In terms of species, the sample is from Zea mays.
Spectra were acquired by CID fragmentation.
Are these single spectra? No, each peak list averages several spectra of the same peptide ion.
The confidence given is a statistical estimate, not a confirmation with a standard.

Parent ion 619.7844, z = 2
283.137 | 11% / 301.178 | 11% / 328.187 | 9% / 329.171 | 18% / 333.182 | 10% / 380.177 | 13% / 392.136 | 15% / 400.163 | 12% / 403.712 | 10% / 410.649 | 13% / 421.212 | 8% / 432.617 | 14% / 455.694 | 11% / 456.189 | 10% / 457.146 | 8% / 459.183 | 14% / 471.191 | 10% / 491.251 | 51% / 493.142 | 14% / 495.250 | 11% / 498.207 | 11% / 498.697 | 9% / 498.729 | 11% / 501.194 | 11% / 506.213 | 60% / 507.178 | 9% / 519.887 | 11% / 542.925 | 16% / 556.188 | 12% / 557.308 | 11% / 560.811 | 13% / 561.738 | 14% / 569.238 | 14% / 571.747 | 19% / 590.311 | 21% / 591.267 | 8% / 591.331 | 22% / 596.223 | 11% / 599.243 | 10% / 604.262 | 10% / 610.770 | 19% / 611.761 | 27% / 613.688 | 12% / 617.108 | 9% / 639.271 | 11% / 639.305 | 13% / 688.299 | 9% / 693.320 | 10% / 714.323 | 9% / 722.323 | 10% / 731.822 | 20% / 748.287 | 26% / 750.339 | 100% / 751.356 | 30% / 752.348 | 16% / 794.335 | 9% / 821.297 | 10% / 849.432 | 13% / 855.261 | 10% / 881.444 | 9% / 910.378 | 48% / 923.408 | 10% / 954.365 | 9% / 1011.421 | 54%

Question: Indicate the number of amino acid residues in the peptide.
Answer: A total of 12 residues.

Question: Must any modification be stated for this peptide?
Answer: Yes. To be listed: carbamidomethylation on C5 and carbamidomethylation on C6.

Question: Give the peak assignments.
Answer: 333.182 -> y3 +SAR | 491.251 -> y5 +AS | 590.311 -> y6 +V | 750.339 -> y7 +C[Carbamidomethyl] | 910.378 -> y8 +C[Carbamidomethyl] | 455.694 -> y8^2+ | 1011.421 -> y9 +T | 506.213 -> y9^2+ | 591.267 -> y11^2+ +AV | 329.171 -> b4 | 748.287 -> b7 +C[Carbamidomethyl]C[Carbamidomethyl]V | 471.191 -> b5-H2O | 301.178 -> a4 | 610.770 -> parent-H2O^2+ | 456.189 -> y8^2+ 13C | 751.356 -> y7 13C | 752.348 -> y7 13C2

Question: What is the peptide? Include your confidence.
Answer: GAVTC[Carbamidomethyl]C[Carbamidomethyl]VASSAR - almost certain, 99%

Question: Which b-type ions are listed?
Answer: b4 and b7.